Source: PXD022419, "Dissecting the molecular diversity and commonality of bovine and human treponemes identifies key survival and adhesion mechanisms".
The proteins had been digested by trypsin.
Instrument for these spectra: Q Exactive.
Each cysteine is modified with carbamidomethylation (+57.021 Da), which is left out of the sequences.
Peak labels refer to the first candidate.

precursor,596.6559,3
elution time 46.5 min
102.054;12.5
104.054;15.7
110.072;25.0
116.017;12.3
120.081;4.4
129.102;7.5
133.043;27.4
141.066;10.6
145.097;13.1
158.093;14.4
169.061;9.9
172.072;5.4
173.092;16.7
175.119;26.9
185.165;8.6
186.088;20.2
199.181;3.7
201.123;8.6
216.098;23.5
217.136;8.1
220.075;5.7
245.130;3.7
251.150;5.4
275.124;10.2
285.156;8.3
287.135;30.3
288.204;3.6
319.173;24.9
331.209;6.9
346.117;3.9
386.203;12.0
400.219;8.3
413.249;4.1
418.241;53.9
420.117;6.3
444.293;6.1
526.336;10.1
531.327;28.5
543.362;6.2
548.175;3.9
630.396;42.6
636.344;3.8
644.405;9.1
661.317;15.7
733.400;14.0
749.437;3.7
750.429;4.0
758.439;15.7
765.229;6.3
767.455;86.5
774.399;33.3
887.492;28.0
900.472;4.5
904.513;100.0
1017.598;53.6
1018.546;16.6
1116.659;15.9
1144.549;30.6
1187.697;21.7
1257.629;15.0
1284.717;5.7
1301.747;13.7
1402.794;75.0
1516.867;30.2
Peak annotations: 175.119 y1 | 319.173 y3 | 418.241 y4 | 531.327 y5 | 644.405 y6 | 413.249 b4 | 526.336 b5 | 900.472 b9 | 1144.549 b11 | 1257.629 b12 | 158.093 y1-NH3 | 102.054 imm. E
Leading candidate: KGNIIASSEEDLIVGSR (prob. 99%)
Mods: none
Molecular formula: C75H130N22O28
Calculated monoisotopic mass: 1786.9425 Da
Precursor error: +1.9 ppm
Intensity explained: 20%
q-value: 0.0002
Protein: Thioredoxin domain-containing protein (TPE_2389, S6A1R6)
Residues: 326-342
Measured neutral mass: 1786.946 Da